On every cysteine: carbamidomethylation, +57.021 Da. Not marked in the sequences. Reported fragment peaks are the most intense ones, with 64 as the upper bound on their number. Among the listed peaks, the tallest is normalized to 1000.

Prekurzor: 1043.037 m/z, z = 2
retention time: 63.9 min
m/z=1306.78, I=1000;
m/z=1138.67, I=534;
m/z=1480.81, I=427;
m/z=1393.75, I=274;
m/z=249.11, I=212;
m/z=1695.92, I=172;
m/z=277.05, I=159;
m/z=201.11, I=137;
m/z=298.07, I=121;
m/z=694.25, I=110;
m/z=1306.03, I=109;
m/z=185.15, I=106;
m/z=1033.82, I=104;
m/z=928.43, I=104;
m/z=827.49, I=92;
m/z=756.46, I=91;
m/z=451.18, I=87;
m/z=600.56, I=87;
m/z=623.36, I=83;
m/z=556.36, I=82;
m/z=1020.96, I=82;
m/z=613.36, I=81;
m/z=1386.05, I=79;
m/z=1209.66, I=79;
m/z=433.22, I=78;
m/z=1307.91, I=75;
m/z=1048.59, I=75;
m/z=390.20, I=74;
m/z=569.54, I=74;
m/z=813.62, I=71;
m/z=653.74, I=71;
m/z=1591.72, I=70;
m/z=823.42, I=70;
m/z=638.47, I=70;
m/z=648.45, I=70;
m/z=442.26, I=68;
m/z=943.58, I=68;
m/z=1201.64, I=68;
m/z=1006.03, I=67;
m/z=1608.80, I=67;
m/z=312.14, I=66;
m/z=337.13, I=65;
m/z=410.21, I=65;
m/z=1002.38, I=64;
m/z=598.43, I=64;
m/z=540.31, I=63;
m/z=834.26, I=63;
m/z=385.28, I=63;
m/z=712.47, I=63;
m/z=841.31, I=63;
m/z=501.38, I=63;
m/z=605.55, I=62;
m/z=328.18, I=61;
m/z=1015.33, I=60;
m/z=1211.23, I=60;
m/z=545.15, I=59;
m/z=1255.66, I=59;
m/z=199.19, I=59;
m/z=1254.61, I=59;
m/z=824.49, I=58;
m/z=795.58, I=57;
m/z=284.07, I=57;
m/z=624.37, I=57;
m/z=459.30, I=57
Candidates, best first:
1. YLLSQSSPAPLTAAEEELR(+10) - confident, 99%
Formula: C85[13C]6H147N19[15N]4O32; Theoretical neutral mass: 2084.0665 Da; Share of listed intensity explained: 56%; Bonds covered: 14 of 18; Taxon: Homo sapiens; Observed mass: 2084.059 Da; Stretches of unproven order: Y1-L2, P10-L11, A14-E15
Fragment assignments:
ion	m/z
y1+	185.15
y2+	298.07
y4+	556.36
y6+	756.46
y7+	827.49
y8+	928.43
y10+	1138.67
y11+	1209.66
y12+	1306.78
y13+	1393.75
y14+	1480.81
y15+	1608.80
y16+	1695.92
b2+	277.05
b3+	390.20
y3-NH3+	410.21
b4-H2O+	459.30
a2+	249.11
p-H2O++	1033.82
y12+ M+1	1307.91

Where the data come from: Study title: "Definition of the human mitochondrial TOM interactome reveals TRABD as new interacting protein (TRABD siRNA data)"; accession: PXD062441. Species: Homo sapiens. Sample details: strain: HEK293 Flp-In T-REx; material: whole cell lysate; medium: SILAC DMEM high glucose with 10% dialyzed FBS; time: 72 h after siRNA transfection; silac mix: TRABD siRNA versus non-targeting siRNA. For digestion, trypsin was used. Instrument: Orbitrap Ascend, HCD. MS2 resolution: low (0.5 m/z tolerance).